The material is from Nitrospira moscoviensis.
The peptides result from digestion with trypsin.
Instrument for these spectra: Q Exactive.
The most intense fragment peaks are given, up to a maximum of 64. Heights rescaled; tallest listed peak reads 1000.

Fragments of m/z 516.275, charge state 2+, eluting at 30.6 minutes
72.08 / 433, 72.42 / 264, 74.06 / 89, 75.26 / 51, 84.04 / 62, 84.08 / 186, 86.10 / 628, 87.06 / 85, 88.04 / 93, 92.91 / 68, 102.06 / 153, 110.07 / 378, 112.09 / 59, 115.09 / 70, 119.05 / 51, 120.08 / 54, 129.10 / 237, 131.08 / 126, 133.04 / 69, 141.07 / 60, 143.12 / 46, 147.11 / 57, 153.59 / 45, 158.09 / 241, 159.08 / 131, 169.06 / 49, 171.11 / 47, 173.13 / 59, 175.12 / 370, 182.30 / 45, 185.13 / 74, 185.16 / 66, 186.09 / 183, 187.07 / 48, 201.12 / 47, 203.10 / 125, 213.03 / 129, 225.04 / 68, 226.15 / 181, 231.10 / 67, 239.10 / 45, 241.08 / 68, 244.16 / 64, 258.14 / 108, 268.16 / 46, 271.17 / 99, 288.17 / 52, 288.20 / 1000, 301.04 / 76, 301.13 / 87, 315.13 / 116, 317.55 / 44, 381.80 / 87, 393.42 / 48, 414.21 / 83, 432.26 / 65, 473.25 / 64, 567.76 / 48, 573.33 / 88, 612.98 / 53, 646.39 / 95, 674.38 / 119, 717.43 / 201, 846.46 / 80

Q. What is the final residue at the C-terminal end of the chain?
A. R, arginine.

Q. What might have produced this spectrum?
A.
#1 NAEATLASVR, probability 99%

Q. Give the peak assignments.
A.
mz,ion
175.12,y1 +R
432.26,y4 +ASV
646.39,y6 +TL
717.43,y7 +A
846.46,y8 +E
186.09,b2 +NA
315.13,b3 +E
169.06,b2-NH3
87.06,a1
158.09,a2
258.14,internal ASV
72.08,immonium V
74.06,immonium T
84.04,immonium E-H2O
86.10,immonium L/I
102.06,immonium E
112.09,immonium R-NH3

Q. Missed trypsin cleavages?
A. None present.

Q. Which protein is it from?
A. Putative Outer membrane efflux protein (NITMOv2_3577, A0A0K2GGL0), residues 415 to 424.

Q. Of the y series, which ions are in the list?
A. y1, y4, y6, y7 and y8.

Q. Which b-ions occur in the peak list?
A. b2 and b3.